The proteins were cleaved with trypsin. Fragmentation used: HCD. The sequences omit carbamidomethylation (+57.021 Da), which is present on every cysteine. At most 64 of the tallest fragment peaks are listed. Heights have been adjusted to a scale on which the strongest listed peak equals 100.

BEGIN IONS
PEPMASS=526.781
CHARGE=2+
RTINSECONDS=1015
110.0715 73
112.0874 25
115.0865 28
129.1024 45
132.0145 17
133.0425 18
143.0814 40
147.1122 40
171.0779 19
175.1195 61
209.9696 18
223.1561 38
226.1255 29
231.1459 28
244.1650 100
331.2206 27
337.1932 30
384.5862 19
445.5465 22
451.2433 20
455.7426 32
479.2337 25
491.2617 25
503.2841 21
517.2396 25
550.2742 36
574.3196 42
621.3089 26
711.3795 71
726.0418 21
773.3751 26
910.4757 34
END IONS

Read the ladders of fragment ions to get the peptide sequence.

The precursor appears at m/z 526.781 with charge 2+; its neutral mass is 1051.547 Da.

y ladder from the C-terminus, baseline water + proton = 19.018:
y1 147.1122: +128.0944 = K
y2 244.1650: +97.0528 = P
y? 503.2841: +259.1191 = tentatively K + M, order unknown
y? 574.3196: +71.0355 = A
y? 711.3795: +137.0599 = H
y? 910.4757: +199.0962 = tentatively A + Q, order unknown
From: last y ion; to: whole peptide (MH+); difference: 142.08 = possibly A + A

b series read N-terminus first; origin at a proton (1.007):
b2 143.0814: +142.0741 = possibly A + A
b? 479.2337: +336.1523 = residues not identified by this step
b? 550.2742: +71.0405 = A
b? 621.3089: +71.0347 = A

The complement of y 244.1650 lies 188.09 from b 621.3089: tentatively S + T, order unknown

The steps fix [142.0741 Da][199.0962 Da]HAA[188.09 Da]PK, where a mass stands for residues that they leave open.

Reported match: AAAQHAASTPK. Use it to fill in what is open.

- AA: calculated 142.074, observed 142.0741
- AQ: calculated 199.096, observed 199.0962
- ST: calculated 188.080, observed 188.09
The peptide's calculated mass is 1051.541 Da.

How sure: almost certain, 99%
Fragment annotation:
mz,ion
110.0715,imm(H)
115.0865,a2
129.1024,y1-H2O
143.0814,b2
147.1122,y1
244.1650,y2
451.2433,a5
455.7426,y9 2+
479.2337,b5
491.2617,y10 2+
503.2841,y5
550.2742,b6
574.3196,y6
621.3089,b7
711.3795,y7
910.4757,y9